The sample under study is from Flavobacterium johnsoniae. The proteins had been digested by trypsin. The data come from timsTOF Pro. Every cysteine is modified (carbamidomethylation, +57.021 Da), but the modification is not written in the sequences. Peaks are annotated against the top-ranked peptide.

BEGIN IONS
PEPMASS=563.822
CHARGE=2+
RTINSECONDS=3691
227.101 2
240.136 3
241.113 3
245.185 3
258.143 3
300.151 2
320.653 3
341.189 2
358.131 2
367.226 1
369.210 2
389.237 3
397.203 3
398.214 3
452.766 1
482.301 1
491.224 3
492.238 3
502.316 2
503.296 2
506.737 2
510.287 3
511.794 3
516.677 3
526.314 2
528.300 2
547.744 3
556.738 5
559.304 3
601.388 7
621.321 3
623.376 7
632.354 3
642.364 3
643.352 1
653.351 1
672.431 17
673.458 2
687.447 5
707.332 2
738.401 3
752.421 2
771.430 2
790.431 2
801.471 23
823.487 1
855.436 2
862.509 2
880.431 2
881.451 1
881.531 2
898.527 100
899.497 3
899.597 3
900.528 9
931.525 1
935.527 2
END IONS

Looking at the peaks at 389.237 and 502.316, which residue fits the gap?
The peaks are 113.079 apart, matching leucine or isoleucine (L/I) with residue mass 113.084.

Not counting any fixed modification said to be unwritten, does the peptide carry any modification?
No modification to report.

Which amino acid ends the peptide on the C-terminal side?
Lysine, i.e. K.

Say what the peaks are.
389.237 y3+ +IEK, 502.316 y4+ +L, 601.388 y5+ +V, 672.431 y6+ +A, 801.471 y7+ +E, 898.527 y8+ +P, 738.401 b7+, 258.143 y2-H2O+, 227.101 int PE, 510.287 int PEAVL, 623.376 int PEAVLI

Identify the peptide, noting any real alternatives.
DIPEAVLIEK
Certainty: very high, 99%

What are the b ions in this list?
b7.

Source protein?
Regulator of cell morphogenesis and NO signaling (SAMN05444388_11232, A0A1M6ZMF3), residues 46 to 55.